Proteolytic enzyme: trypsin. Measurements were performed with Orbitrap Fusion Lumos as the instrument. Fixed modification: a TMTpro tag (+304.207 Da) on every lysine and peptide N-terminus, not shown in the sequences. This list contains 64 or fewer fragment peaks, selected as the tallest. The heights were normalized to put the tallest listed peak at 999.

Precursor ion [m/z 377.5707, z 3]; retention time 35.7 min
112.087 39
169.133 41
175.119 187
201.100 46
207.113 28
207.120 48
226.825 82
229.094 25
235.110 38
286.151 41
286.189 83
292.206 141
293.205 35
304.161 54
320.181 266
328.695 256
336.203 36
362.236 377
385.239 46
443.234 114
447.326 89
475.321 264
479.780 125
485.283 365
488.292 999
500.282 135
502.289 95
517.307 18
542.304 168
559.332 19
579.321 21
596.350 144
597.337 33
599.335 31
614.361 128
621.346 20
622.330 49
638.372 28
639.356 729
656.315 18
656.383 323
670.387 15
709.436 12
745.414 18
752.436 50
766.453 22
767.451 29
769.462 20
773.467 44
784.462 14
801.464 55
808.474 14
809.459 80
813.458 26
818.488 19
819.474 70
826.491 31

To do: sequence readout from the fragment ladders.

Neutral mass 1129.690 Da (precursor m/z 377.5707, 3+).

y series, read from the C-terminus, starting from water plus a proton (19.018):
y1 175.119: +156.101 = R
y2 304.161: +129.042 = E
y4 559.332: +255.171 = possibly R + V (order not shown)
y5 656.383: +97.051 = P
y6 769.462: +113.079 = L/I
Final y -> MH+: 361.24 = G with the terminal +304.21

The b ladder begins at 1.007 (a proton) and is read from the N-terminus:
b1 362.236: +361.229 = G with the terminal +304.21
b2 475.321: +113.085 = L/I

That gives GLP[255.171]ER; these steps do not settle the rest. Mass does not tell L from I, so L stands for either.

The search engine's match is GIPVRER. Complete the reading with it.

255.171 Da is VR, whose residues add up to 255.170.
The peptide's calculated mass is 1129.689 Da.

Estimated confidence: 98%
Ion assignments: 175.12 y1 | 304.16 y2 | 559.33 y4 | 656.38 y5 | 328.70 y5(2+) | 769.46 y6 | 385.24 y6(2+) | 362.24 b1 | 475.32 b2 | 286.15 y2-18 | 443.23 y3-17 | 542.30 y4-17 | 638.37 y5-18 | 639.36 y5-17 | 320.18 y5-17(2+) | 752.44 y6-17 | 447.33 a2 | 112.09 R-17 immonium